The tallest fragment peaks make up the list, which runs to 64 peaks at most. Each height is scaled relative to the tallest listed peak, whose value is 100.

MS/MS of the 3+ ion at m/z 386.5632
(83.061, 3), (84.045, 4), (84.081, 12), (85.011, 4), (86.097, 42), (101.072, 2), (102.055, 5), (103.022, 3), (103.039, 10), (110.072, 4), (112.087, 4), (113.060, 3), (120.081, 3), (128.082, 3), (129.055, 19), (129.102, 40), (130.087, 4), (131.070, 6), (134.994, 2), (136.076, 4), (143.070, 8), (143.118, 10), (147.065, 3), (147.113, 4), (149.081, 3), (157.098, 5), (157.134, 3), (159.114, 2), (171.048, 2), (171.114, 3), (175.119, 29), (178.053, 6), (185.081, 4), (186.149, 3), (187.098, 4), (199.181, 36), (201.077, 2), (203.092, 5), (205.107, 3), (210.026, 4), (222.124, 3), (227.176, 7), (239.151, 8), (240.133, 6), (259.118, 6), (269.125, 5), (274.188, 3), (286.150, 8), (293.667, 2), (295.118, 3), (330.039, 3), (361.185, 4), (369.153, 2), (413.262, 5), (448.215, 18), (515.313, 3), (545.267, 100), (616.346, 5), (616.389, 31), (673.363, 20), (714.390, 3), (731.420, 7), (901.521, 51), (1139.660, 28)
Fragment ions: 175.12 y1 +R, 616.39 y5, 731.42 y6 +D, 901.52 y8 +GI, 515.31 y9^2 +K, 413.26 y3-NH3, 714.39 y6-NH3, 239.15 b2-H2O, 240.13 b2-NH3, 120.08 b2-H2O^2, 149.08 b3-NH3^2, 101.07 a1, 84.05 Imm-Q-NH3, 84.08 Imm-K-NH3, 86.10 Imm-L/I, 112.09 Imm-R-NH3
Interpretation: QKGIDSVVRR
Assignment confidence: 0.99
Lower-ranked matches: none in contention
Chemical formula: C48H88N18O15; Calculated monoisotopic mass: 1156.6677 Da; Intensity explained: 33%; Backbone bonds with an ion: 5 of 9; Protein's organism: Saccharomyces cerevisiae; Neutral mass: 1156.668 Da; Stretches of unproven order: G3-I4, S6-R9

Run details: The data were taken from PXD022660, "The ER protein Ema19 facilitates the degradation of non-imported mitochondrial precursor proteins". Organisms in this study: Chlamydomonas reinhardtii and Saccharomyces cerevisiae. Conditions of this sample: material: cell lysate; medium: full medium with 2% glucose; extract: GFP-Trap co-immunoprecipitation, on-bead tryptic digest. The digestion used trypsin. Run on Q Exactive HF. Note that fragments of known charge are reported as if singly charged.